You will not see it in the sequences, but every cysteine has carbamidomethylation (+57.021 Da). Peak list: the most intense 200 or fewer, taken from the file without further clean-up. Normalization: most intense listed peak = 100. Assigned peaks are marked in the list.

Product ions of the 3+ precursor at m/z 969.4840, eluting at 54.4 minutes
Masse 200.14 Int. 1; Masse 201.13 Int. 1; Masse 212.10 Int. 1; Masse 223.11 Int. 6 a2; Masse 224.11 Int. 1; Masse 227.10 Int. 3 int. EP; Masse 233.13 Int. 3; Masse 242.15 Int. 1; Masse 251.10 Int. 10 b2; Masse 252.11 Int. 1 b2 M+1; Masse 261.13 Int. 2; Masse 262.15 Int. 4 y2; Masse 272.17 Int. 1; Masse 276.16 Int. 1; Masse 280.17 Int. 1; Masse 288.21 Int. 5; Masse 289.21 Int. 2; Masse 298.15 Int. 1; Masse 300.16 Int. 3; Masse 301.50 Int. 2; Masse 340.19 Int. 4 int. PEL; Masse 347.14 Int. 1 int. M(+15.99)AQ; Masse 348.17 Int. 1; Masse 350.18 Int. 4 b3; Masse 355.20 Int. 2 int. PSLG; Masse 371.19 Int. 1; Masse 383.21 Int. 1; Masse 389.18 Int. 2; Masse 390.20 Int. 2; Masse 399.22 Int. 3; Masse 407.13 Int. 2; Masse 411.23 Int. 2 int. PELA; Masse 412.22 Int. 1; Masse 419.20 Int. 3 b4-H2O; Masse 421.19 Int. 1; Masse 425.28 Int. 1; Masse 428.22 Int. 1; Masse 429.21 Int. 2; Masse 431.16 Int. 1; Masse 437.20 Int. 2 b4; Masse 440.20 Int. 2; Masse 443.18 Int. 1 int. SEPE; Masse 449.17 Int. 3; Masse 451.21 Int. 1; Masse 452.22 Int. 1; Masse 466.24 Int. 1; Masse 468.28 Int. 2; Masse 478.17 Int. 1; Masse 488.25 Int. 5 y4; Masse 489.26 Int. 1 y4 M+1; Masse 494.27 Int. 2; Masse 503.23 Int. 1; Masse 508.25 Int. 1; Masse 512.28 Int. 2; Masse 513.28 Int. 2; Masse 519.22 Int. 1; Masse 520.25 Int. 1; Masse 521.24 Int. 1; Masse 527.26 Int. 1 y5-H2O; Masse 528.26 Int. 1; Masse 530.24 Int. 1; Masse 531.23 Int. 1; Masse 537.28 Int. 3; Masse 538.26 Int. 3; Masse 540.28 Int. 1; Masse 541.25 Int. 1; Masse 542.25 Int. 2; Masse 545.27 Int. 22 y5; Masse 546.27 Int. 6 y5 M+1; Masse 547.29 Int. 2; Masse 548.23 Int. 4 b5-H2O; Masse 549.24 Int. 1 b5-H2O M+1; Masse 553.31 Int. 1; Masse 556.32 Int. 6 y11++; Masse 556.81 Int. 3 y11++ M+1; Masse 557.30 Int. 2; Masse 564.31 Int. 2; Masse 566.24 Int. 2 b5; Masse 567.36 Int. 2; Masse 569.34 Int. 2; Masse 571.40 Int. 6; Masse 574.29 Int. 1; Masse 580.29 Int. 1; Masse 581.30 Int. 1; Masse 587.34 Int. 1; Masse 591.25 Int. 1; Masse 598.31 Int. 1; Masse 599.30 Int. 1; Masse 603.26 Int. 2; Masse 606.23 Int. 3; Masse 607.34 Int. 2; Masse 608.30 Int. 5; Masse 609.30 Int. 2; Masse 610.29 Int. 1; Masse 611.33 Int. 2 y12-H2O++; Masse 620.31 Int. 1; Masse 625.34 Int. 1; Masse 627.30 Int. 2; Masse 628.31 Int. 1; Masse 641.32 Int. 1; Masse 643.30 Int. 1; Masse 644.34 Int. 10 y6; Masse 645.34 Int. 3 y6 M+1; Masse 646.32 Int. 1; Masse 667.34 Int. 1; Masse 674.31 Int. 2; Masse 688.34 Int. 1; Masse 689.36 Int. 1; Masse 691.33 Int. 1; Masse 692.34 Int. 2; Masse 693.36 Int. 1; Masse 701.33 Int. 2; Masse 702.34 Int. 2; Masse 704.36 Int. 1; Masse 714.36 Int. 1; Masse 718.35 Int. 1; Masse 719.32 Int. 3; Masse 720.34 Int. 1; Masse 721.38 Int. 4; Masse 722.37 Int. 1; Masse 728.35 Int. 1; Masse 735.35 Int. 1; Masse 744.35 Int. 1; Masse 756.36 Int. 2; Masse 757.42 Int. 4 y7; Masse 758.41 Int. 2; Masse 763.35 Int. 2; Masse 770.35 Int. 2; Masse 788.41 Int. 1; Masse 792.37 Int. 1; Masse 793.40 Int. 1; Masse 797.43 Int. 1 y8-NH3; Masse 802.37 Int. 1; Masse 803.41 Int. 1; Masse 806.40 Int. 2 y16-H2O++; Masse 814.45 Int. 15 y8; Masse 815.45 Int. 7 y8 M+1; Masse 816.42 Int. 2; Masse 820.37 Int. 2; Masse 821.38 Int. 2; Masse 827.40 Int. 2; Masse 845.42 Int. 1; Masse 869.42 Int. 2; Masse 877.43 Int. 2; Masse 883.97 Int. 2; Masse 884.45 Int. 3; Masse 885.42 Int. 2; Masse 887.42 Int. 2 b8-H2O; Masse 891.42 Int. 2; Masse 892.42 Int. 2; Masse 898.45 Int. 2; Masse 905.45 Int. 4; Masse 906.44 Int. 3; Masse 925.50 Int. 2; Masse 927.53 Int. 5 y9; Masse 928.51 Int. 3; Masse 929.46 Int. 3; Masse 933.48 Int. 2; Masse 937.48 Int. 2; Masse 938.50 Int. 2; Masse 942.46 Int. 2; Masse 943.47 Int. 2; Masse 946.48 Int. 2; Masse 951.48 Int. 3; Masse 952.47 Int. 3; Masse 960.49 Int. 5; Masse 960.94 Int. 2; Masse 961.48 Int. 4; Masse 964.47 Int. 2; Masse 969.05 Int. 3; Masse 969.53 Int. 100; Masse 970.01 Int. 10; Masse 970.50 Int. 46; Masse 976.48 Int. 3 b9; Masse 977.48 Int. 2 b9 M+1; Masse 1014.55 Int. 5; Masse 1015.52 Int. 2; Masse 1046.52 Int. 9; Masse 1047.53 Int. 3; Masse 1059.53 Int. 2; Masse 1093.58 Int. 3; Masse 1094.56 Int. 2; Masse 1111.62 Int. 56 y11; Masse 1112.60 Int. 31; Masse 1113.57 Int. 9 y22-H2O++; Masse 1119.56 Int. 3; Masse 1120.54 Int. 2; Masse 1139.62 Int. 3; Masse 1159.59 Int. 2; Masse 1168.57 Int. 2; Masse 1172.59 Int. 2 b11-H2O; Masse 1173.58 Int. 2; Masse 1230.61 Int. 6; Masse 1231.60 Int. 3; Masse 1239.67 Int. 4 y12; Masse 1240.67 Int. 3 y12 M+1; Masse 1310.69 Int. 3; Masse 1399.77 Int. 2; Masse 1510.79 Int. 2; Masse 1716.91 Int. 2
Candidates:
  SYVSEPELATLSGDM(+15.99)AQPSLGLVGPESR	confident, 99%
Monoisotopic mass: 2905.4015 Da; Precursor mass error: +9.9 ppm; Backbone bonds with an ion: 14 of 27; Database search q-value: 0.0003; Protein's organism: Homo sapiens; Observed mass: 2905.430 Da

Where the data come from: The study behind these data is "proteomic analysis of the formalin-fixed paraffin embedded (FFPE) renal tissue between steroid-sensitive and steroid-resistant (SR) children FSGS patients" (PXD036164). Material from Homo sapiens was analysed. Conditions of this sample: material: kidney biopsy, formalin-fixed paraffin-embedded; clinical group: focal segmental glomerulosclerosis (children). Proteins were cut into peptides with trypsin. Acquired on Q Exactive HF with HCD.